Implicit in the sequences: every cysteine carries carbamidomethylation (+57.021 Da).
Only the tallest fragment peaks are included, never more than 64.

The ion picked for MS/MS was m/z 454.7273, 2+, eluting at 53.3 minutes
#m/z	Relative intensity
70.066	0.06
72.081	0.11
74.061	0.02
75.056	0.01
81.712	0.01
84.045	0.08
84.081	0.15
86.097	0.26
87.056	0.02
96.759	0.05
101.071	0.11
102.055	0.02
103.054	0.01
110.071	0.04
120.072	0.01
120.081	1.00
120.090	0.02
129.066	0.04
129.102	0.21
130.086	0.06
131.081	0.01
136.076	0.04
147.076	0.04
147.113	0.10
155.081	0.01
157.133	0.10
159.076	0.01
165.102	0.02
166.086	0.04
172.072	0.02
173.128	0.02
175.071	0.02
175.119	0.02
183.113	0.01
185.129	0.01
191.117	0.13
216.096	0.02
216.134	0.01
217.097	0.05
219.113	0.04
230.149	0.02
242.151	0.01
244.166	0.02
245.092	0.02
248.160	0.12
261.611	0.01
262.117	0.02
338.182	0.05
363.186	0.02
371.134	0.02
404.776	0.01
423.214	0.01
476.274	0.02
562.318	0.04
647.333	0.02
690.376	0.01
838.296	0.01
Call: FNGNIDTK
Confidence in the match: near certain, 99%
Mods: none | Formula: C39H61N11O14 | Calculated monoisotopic mass: 907.4399 Da | Precursor mass error: +0.1 ppm | Share of listed intensity explained: 60%
Annotated peaks: 147.113 = y1; 248.160 = y2; 363.186 = y3; 476.274 = y4; 647.333 = y6; 262.117 = b2; 129.102 = y1-H2O; 130.086 = y1-NH3; 230.149 = y2-H2O; 245.092 = b2-NH3; 172.072 = internal-NG; 74.061 = T immonium; 84.081 = K-NH3 immonium; 86.097 = L/I immonium; 87.056 = N immonium; 120.081 = F immonium

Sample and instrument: Organism: Trichoplax sp. H2. Sample conditions: material: whole animals. Digestion protease: trypsin. Instrument used: Q Exactive. Fragmentation used: HCD.